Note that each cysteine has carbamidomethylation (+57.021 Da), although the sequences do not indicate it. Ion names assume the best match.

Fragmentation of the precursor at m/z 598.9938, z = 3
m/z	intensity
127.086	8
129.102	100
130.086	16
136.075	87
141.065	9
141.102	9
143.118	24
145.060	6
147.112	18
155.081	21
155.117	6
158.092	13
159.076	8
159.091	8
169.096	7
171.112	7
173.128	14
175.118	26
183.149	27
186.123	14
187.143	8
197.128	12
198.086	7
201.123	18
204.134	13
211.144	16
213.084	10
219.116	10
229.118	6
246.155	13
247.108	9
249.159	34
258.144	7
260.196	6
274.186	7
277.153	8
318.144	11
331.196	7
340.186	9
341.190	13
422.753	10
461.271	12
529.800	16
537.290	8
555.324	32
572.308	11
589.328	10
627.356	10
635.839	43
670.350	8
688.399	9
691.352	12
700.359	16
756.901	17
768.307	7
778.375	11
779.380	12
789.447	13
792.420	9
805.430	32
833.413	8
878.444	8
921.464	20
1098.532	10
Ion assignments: [(175.118, "y1 +R"), (422.753, "y7^2"), (529.800, "y9^2 +VD"), (635.839, "y11^2 +PD"), (700.359, "y12^2 +E"), (756.901, "y13^2 +L"), (805.430, "y14^2 +P"), (537.290, "y14^3"), (186.123, "b2 +GK"), (158.092, "y1-NH3"), (691.352, "y12-H2O^2"), (169.096, "b2-NH3"), (340.186, "internal-PLE")]
Rank 1: GKPLEPDVDLEAISRR
Confidence: very likely, 90%
Next best: none in contention
Molecular formula: C77H131N23O26
Monoisotopic mass: 1793.9636 Da
Precursor mass error: -2.2 ppm
Matched intensity: 22%
Backbone bonds with an ion: 7 of 15
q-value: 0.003
Source protein: AAA+ ATPase domain-containing protein (PHATRDRAFT_17504, B7FPI1)
Organism: Phaeodactylum tricornutum

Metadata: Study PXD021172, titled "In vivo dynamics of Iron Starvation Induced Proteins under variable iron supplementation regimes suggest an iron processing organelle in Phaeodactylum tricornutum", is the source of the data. The material is from Phaeodactylum tricornutum. Experimental condition: material: cells. The protein sample was treated with trypsin for digestion. Which instrument? Q Exactive Plus.